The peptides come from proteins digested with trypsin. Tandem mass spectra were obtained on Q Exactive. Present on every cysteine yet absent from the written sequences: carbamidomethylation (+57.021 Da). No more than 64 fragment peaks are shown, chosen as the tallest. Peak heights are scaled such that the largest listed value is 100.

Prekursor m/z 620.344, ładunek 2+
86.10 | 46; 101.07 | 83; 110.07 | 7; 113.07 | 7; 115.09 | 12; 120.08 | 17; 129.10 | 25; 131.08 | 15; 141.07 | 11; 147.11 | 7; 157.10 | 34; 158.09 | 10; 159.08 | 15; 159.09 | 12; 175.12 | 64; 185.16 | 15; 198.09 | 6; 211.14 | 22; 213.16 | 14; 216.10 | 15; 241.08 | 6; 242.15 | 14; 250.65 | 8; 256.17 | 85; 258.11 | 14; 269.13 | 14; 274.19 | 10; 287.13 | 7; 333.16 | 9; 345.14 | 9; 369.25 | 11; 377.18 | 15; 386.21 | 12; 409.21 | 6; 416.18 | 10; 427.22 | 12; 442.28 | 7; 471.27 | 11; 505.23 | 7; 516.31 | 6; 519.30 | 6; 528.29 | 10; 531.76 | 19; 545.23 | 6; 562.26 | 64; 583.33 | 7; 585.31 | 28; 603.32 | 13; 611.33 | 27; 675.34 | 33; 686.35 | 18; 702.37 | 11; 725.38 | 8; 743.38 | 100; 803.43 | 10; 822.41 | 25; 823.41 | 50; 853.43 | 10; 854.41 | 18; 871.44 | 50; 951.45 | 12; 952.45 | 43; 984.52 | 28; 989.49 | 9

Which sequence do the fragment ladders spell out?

Precursor (2+) at m/z 620.344: neutral mass 1238.673 Da.

y ladder, read from the C-terminal end, beginning with water plus a proton (19.018):
y1 175.12: +156.10 = R
y 471.27: +296.15 = an unread stretch
y 528.29: +57.02 = G
y 585.31: +57.02 = G
y 686.35: +101.04 = T
y 743.38: +57.03 = G
y 871.44: +128.06 = Q
y 984.52: +113.08 = L/I
Beyond the last y ion, up to the whole peptide (MH+): 255.16 = tentatively R + V, order unknown

b ladder (N-terminus first), start = proton (1.007):
b 157.10: +156.09 = tentatively R, or G + V, order unknown
b 256.17: +99.07 = V
b 369.25: +113.08 = L/I

Reading, N- to C-terminus: [156.09]VLQGTGG[296.15]R (unresolved stretches are given as masses). L stands for leucine or isoleucine, which have the same mass.

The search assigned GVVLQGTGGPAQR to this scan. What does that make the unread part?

GV accounts for the 156.09 gap (calc. 156.090).
PAQ accounts for the 296.15 gap (calc. 296.148).
Total: 1238.673 Da calculated, 1238.673 Da from the precursor.

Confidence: 99%
Assignments:
- imm. L/I, 86.10
- imm. Q, 101.07
- a2, 129.10
- b2, 157.10
- y1-NH3, 158.09
- y1, 175.12
- internal-VL-CO, 185.16
- internal-GTG-H2O, 198.09
- internal-VL, 213.16
- internal-GTG, 216.10
- internal-LQ, 242.15
- b3, 256.17
- b4, 369.25
- y9-H2O^2, 427.22
- y4, 471.27
- y5, 528.29
- y6, 585.31
- y7, 686.35
- y8-H2O, 725.38
- y8, 743.38
- y9-H2O, 853.43
- y9-NH3, 854.41
- y9, 871.44
- y10, 984.52
Looks chimeric with: ASQEFLGQSDR (2+, m/z 619.29): b2 159.08, b3 287.13, y3 377.18, b4 416.18, y4 505.23, y5 562.26, y6 675.34, y7 822.41, y8 951.45